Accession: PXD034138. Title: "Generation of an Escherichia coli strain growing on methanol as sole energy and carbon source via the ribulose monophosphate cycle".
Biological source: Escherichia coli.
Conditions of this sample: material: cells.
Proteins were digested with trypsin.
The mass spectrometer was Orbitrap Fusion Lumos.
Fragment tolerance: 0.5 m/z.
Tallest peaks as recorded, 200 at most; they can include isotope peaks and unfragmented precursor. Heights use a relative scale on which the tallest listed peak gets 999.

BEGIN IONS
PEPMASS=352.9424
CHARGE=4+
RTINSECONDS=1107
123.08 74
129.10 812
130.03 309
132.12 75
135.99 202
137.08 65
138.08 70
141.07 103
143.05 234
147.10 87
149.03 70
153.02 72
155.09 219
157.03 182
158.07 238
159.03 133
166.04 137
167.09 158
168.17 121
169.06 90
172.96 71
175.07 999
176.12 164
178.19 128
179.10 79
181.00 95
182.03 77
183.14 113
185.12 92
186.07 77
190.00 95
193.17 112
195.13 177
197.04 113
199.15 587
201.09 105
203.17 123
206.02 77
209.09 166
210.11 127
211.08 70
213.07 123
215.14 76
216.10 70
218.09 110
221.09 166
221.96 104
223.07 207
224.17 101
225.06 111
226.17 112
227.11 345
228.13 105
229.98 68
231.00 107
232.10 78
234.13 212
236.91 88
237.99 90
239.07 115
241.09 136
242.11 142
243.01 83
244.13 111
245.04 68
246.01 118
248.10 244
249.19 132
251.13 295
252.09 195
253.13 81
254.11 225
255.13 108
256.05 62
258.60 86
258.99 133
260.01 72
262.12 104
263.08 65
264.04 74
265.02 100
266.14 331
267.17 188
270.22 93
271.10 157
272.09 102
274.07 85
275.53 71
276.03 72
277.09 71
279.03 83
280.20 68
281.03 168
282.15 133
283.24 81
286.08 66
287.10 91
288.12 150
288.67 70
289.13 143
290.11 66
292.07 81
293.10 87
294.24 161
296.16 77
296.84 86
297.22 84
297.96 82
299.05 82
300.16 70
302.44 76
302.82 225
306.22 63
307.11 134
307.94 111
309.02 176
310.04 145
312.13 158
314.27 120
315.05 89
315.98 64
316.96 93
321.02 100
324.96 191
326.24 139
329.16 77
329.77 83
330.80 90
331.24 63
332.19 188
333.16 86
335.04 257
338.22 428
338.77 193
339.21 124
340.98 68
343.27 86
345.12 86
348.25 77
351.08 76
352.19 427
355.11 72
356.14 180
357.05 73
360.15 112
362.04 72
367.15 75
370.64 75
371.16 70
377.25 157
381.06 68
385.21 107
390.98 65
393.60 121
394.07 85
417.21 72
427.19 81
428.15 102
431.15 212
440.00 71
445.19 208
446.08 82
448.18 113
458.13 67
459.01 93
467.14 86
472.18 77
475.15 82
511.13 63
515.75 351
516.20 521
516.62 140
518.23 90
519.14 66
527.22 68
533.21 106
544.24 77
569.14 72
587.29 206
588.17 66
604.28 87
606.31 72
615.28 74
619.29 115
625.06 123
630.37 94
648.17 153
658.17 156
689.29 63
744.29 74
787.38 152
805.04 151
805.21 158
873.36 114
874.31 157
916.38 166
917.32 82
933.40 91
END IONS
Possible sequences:
1. LHKPEEAAAMRR | confident
Modified residues: none; Formula: C59H101N21O17S; Theoretical neutral mass: 1407.7405 Da; Precursor error: -0.0 ppm; Intensity explained: 10%; Source protein: Protein HemY (hemY, P0ACB9); Residues: 374-385; Taxon: Escherichia coli; Precursor neutral mass: 1407.740 Da; Order taken from the database: L1-H2, A9-M10
Fragment ions:
  175.07 y1
  251.13 b2
  331.24 y2
  338.22 y6²⁺
  516.20 y9²⁺
  533.21 y4
  604.28 y5
  933.40 y8